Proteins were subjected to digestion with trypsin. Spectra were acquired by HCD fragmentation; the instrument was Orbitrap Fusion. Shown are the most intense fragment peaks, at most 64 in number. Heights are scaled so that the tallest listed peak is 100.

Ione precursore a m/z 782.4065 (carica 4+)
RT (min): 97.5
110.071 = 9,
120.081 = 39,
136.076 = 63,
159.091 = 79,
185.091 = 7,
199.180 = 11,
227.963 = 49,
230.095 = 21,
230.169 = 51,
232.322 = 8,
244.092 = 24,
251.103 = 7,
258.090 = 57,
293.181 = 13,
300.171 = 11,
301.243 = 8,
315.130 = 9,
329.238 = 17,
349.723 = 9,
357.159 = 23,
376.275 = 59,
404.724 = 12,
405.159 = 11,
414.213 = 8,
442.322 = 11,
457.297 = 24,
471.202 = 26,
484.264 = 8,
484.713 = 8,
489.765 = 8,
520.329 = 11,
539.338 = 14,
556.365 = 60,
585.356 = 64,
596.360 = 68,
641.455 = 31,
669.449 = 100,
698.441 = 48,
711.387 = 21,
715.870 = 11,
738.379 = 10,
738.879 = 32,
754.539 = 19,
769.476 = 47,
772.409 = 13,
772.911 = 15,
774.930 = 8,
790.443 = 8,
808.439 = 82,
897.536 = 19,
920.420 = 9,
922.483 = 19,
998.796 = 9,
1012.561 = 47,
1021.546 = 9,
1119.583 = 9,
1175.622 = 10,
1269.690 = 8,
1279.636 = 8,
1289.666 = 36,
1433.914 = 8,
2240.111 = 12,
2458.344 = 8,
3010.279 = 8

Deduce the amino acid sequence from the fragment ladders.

Precursor: m/z 782.4065; charge: 4+; neutral mass: 3125.597 Da.

y ions, from the C-terminus, starting at water plus a proton (19.018):
y1 376.275: +357.257 = K(+229.16)
y2 539.338: +163.063 = Y
y3 596.360: +57.022 = G
y4 711.387: +115.027 = D
y5 808.439: +97.052 = P
y6 922.483: +114.044 = N
y7 1021.546: +99.063 = V
What remains between the final y ion and the whole peptide (MH+)? 2105.06 = a gap (residues unknown)

b series, reading in from the N-terminus, initial value a proton (1.007):
b1 329.238: +328.231 = V with the terminal +229.16
b2 457.297: +128.059 = Q
b3 585.356: +128.059 = Q
b4 698.441: +113.085 = L/I
b5 769.476: +71.035 = A
b6 897.536: +128.060 = Q
b7 1012.561: +115.025 = D
b8 1175.622: +163.061 = Y
b9 1289.666: +114.044 = N

Across the two ladders, b 1289.666 to the complement of y 1021.546: 816.40 = a gap (residues unknown)

Partial sequence: [TMT6plex]-VQQLAQDYN<816.40>VNPDGYK[TMT6plex]. L = Leu or Ile.

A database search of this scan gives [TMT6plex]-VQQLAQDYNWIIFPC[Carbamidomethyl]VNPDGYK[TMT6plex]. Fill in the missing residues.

WIIFPC[Carbamidomethyl] accounts for the 816.40 gap (calc. 816.399).
The whole peptide comes to 3125.605 Da, against 3125.597 measured.

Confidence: firm
What each peak is: {"120.08": "Imm-F", "136.08": "Imm-Y", "159.09": "Imm-W", "230.10": "internal PC[Carbamidomethyl]-CO", "230.17": "intact tag", "244.09": "internal QD", "258.09": "internal PC[Carbamidomethyl]", "300.17": "internal WI", "301.24": "a1", "315.13": "internal AQD", "329.24": "b1", "357.16": "internal PC[Carbamidomethyl]V", "376.28": "y1", "404.72": "y5 2+", "405.16": "internal FPC[Carbamidomethyl]", "414.21": "internal NWI", "457.30": "b2", "471.20": "internal PC[Carbamidomethyl]VN", "539.34": "y2", "585.36": "b3", "596.36": "y3", "698.44": "b4", "711.39": "y4", "769.48": "b5", "808.44": "y5", "897.54": "b6", "922.48": "y6", "1012.56": "b7", "1021.55": "y7", "1175.62": "b8", "1289.67": "b9"}